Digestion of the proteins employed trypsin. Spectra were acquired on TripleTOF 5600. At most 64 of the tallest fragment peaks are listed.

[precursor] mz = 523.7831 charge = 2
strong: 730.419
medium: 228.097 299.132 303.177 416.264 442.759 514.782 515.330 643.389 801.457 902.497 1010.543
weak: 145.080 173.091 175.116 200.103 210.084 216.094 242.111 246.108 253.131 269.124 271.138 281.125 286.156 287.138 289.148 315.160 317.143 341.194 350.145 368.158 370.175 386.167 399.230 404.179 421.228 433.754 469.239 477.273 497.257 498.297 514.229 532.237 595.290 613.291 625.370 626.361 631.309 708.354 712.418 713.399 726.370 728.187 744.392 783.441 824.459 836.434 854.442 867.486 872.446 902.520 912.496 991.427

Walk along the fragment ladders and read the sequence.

The precursor is at m/z 523.7831, its charge is 2+, and its neutral mass is 1045.552 Da.

We read the y series from the C-terminus, starting from water plus a proton (19.018):
y1 175.116: +156.098 = R
y2 303.177: +128.061 = Q
y3 416.264: +113.087 = L/I
y4 515.330: +99.066 = V
y5 643.389: +128.059 = Q
y6 730.419: +87.030 = S
y7 801.457: +71.038 = A
y8 902.497: +101.040 = T
What remains between the final y ion and the whole peptide (MH+)? 144.06 = a gap consistent with G + S

b ions read from the N-terminal end; the starting point is a proton (1.007):
b(n) 246.108: +245.101 = a gap consistent with M + N
b(n) 317.143: +71.035 = A
b(n) 404.179: +87.036 = S
b(n) 532.237: +128.058 = Q
b(n) 631.309: +99.072 = V
b(n) 744.392: +113.083 = L/I
b(n) 872.446: +128.054 = Q
Gap between the last b ion and the whole peptide (MH+, less water): 156.10 = R

Putting the steps together: <144.06>TASQVLQR. This is not a full sequence. Leu and Ile weigh the same, so both are written L.

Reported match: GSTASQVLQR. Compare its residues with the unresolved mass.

GS accounts for the 144.06 gap (calc. 144.053).
The whole peptide comes to 1045.552 Da, against 1045.552 measured.

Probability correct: 99%
Peak assignments: internal TA 173.091; y1 175.116; b3-H2O 228.097; b3 246.108; a4 289.148; b4-H2O 299.132; y2 303.177; b4 317.143; b5-H2O 386.167; y3-NH3 399.230; b5 404.179; y3 416.264; y4-NH3 498.297; b6-H2O 514.229; prec-H2O²⁺ 514.782; y4 515.330; b6 532.237; b7-H2O 613.291; y5-NH3 626.361; b7 631.309; y5 643.389; y6-H2O 712.418; y6-NH3 713.399; b8-H2O 726.370; y6 730.419; b8 744.392; y7-H2O 783.441; y7 801.457; b9-H2O 854.442; b9 872.446; y8 902.497